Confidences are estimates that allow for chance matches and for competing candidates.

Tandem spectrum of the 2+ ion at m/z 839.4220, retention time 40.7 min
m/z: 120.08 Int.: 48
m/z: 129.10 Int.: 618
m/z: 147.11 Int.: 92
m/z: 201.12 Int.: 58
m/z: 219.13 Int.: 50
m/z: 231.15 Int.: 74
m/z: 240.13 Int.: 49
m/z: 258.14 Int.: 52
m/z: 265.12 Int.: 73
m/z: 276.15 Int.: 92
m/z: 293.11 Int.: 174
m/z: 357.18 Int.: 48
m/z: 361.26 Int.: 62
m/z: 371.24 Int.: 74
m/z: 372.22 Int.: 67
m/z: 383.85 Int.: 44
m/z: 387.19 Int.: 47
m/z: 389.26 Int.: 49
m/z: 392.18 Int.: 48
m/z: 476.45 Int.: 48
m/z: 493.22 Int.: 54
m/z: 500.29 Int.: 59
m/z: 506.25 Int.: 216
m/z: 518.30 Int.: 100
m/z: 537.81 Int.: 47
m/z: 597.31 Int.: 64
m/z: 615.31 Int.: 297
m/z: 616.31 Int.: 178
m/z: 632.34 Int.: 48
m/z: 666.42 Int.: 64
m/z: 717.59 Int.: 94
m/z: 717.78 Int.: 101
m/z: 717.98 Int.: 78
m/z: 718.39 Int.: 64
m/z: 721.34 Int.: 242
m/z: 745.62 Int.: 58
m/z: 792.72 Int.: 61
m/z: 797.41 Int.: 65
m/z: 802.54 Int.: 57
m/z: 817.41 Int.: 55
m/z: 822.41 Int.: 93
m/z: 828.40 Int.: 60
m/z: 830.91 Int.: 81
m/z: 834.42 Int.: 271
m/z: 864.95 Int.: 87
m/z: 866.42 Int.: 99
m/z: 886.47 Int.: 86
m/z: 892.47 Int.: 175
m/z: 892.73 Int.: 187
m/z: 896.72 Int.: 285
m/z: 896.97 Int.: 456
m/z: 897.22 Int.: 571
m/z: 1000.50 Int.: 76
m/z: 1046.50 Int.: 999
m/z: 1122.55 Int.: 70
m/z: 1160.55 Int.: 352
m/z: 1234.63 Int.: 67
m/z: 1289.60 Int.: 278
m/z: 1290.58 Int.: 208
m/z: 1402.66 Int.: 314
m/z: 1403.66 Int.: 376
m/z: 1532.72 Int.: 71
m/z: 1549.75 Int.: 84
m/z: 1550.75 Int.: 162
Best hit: KFLENPDLSQTEEK (confidence 0.99)
Chemical formula: C73H116N18O27 | Calculated monoisotopic mass: 1676.8257 Da | Precursor error: +2.2 ppm | Matched intensity: 48% | Backbone bonds with an ion: 9 of 13 | Organism: Homo sapiens | Precursor neutral mass: 1676.829 Da
Explained peaks: [(120.08, "immonium F"), (129.10, "y1-H2O+"), (147.11, "y1+"), (201.12, "int LS"), (258.14, "y2-H2O+"), (276.15, "y2+"), (357.18, "int LEN"), (361.26, "a3+"), (371.24, "b3-H2O+"), (372.22, "b3-NH3+"), (387.19, "y3-H2O+"), (389.26, "b3+"), (500.29, "b4-H2O+"), (506.25, "y4+"), (518.30, "b4+"), (615.31, "b5-NH3+"), (632.34, "b5+"), (721.34, "y6+"), (817.41, "y7-NH3+"), (830.91, "precursor-NH3++"), (834.42, "y7+"), (1046.50, "y9+"), (1160.55, "y10+"), (1289.60, "y11+"), (1532.72, "y13-NH3+"), (1549.75, "y13+")]

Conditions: Sampled organism(s): Homo sapiens. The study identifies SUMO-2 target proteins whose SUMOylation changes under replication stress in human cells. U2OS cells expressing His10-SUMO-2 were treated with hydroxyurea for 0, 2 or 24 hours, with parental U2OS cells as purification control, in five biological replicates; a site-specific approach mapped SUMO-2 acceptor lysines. The protein sample was treated with trypsin for digestion. Ion dissociation was performed by HCD.